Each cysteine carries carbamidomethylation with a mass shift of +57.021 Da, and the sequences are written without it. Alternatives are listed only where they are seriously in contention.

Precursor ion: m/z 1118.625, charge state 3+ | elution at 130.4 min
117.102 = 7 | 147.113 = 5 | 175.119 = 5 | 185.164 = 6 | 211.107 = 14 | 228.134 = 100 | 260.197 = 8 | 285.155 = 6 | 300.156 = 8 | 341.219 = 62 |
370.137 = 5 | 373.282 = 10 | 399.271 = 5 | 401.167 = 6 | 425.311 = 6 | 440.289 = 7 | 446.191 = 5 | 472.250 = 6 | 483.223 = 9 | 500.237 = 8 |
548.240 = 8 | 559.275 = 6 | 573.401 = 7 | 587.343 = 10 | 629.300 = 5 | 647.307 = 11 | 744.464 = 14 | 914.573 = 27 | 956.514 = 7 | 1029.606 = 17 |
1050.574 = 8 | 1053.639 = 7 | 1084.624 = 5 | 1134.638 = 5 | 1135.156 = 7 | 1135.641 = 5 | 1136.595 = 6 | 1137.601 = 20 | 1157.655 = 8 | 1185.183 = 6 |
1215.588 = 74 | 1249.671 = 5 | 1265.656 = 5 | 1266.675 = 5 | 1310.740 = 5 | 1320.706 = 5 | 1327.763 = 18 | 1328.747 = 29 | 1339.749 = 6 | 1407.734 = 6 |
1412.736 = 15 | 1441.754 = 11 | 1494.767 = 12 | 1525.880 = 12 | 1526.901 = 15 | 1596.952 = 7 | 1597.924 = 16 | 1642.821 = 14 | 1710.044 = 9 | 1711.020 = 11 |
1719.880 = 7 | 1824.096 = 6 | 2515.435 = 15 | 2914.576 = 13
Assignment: VQLVGDDLFVTNTEILAK(but)GIENGIGNSILIK, probability 0.45
Peak labels: 147.11: y1 | 260.20: y2 | 373.28: y3 | 573.40: y5 | 744.46: y7 | 914.57: y9 | 1157.66: y11 | 1327.76: y13 | 1525.88: y14 | 1596.95: y15 | 1710.04: y16 | 1134.64: y21 2+ | 2914.58: y27 | 228.13: b2 | 341.22: b3 | 440.29: b4 | 1310.74: y13-NH3 | 211.11: b2-NH3 | 285.16: internal NGI | 300.16: internal GIE | 401.17: internal GDDL | 446.19: internal TNTE

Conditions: Sample origin: Staphylococcus aureus. Digest: trypsin. Recorded on Orbitrap Fusion Lumos.